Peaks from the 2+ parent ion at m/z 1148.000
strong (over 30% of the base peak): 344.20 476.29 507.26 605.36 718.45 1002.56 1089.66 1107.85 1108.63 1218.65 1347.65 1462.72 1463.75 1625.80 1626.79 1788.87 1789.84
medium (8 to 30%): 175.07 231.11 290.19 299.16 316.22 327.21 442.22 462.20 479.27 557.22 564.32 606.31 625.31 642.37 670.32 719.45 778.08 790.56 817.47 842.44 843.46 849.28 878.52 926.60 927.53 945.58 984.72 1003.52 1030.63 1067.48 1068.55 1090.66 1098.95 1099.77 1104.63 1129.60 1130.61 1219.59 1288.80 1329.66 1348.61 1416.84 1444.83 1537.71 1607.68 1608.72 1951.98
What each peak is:
  175.07 y1
  231.11 b2
  290.19 y2
  316.22 a3
  344.20 b3
  476.29 y4
  479.27 a4
  507.26 b4
  605.36 y5
  606.31 y5 13C
  642.37 a5
  670.32 b5
  718.45 y6
  719.45 y6 13C
  817.47 y7
  927.53 y8-H2O
  945.58 y8
  1002.56 y9
  1003.52 y9 13C
  1089.66 y10
  1218.65 y11
  1219.59 y11 13C
  1329.66 y12-H2O
  1347.65 y12
  1348.61 y12 13C
  1462.72 y13
  1463.75 y13 13C
  1607.68 y14-H2O
  1608.72 y14-NH3
  1625.80 y14
  1626.79 y14 13C
  1788.87 y15
  1789.84 y15 13C
  1951.98 y16
Proposed peptide: DDLYYYDEESGQVLESVDR 99%
Modifications: none
Formula: C99H143N23O40
Explained intensity: 68%
Residues the ladder does not order: S16-V17

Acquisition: The sample: organism: enrichment culture (Acetobacterium wieringae and Comamonas sp.); material: cells; medium: H2/bicarbonate minimal medium; treatment: no isoprene; time: 10 days. The proteins were cleaved with trypsin. Precursors were fragmented using HCD; instrument: Orbitrap Fusion Lumos. Low-resolution MS/MS; allow 0.5 m/z on fragment masses.